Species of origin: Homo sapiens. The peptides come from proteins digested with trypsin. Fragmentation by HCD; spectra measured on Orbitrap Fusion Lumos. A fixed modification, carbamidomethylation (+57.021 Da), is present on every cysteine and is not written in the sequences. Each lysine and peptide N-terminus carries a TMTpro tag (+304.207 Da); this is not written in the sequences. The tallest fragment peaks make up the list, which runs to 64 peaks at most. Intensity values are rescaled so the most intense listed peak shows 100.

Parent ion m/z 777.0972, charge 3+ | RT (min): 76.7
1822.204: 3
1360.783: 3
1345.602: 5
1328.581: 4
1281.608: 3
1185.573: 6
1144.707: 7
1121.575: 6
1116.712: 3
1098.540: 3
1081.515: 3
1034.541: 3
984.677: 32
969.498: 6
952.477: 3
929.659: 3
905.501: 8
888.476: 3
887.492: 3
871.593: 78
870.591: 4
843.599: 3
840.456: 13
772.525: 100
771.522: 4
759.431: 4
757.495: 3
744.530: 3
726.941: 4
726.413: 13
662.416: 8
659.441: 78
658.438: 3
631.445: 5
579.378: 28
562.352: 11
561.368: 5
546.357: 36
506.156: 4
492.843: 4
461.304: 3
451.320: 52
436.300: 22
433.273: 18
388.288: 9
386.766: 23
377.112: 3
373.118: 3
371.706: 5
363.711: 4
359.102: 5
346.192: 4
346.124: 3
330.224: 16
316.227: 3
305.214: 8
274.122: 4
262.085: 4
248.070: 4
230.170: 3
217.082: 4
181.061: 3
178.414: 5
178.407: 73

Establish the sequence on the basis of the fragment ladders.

Precursor m/z 777.0972, charge 3+, neutral mass 2328.270 Da.

y series, C-terminal end first, starting from the mass of water plus a proton (19.018):
y1 451.320: +432.302 = K(+304.21)
y2 579.378: +128.058 = Q
y3 726.413: +147.035 = M(+15.99)
y4 840.456: +114.043 = N
y5 969.498: +129.042 = E
y6 1098.540: +129.042 = E
y7 1185.573: +87.033 = S
y8 1345.602: +160.029 = C(+57.02)
From the final y ion to the full peptide (MH+): 983.68 = an unresolved gap

b ladder from the N-terminus, baseline proton = 1.007:
b1 433.273: +432.266 = Q with the terminal +304.21
b2 546.357: +113.084 = L/I
b3 659.441: +113.084 = L/I
b4 772.525: +113.084 = L/I
b5 871.593: +99.068 = V
b6 984.677: +113.084 = L/I
b7 1144.707: +160.030 = C(+57.02)
b9 1360.783: +216.076 = perhaps D + T, or E + S (order unknown)

QLILVLCSEENM[+15.9949]QK is the matched peptide, and its calculated mass is 2328.268 Da. Caveat: nothing in these steps tells L from I.

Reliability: almost certain
Annotation:
m/z 217.082: internal SE
m/z 248.070: internal CS
m/z 262.085: internal NM[+15.9949]
m/z 274.122: internal LC
m/z 305.214: cleaved tag
m/z 346.124: internal SEE
m/z 359.102: internal CSE-H2O
m/z 363.711: y3 2+
m/z 377.112: internal CSE
m/z 433.273: b1
m/z 451.320: y1
m/z 506.156: internal CSEE
m/z 546.357: b2
m/z 561.368: y2-H2O
m/z 562.352: y2-NH3
m/z 579.378: y2
m/z 631.445: a3
m/z 659.441: b3
m/z 662.416: y3-CH4SO
m/z 726.413: y3
m/z 744.530: a4
m/z 772.525: b4
m/z 840.456: y4
m/z 843.599: a5
m/z 871.593: b5
m/z 905.501: y5-CH4SO
m/z 952.477: y5-NH3
m/z 969.498: y5
m/z 984.677: b6
m/z 1034.541: y6-CH4SO
m/z 1081.515: y6-NH3
m/z 1098.540: y6
m/z 1116.712: a7
m/z 1121.575: y7-CH4SO
m/z 1144.707: b7
m/z 1185.573: y7
m/z 1281.608: y8-CH4SO
m/z 1328.581: y8-NH3
m/z 1345.602: y8
m/z 1360.783: b9